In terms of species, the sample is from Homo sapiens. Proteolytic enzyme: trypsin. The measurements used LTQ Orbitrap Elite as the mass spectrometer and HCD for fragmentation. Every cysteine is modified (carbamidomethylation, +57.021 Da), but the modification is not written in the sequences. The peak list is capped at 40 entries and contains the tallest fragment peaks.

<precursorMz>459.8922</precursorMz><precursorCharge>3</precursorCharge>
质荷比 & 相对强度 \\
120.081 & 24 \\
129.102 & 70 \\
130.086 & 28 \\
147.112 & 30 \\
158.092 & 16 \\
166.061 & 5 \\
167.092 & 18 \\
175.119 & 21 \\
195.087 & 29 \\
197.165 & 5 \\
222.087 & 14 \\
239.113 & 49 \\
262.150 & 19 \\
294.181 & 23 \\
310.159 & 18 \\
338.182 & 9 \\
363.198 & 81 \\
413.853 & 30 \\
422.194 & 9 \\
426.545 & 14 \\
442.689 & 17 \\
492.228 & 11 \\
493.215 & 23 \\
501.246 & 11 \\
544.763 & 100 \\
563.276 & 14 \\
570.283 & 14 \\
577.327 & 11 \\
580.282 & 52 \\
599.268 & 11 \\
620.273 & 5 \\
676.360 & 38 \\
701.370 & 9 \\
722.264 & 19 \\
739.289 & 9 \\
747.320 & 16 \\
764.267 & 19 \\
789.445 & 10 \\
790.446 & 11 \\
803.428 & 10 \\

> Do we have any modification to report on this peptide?
No, nothing to report.

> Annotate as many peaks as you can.
147.112 [y(1)] | 294.181 [y(2)] | 701.370 [y(6)] | 570.283 [y(10)^2] | 239.113 [b(2)] | 338.182 [b(3)] | 493.215 [b(9)^2] | 129.102 [y(1)-18] | 130.086 [y(1)-17] | 120.081 [immonium F]

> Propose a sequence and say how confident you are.
THVDSHGHNVFK - almost certain

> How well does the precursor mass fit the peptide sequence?
Taking 459.8935 as the calculated m/z, the error equals -2.7 ppm.

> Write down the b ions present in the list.
b2, b3 and b9.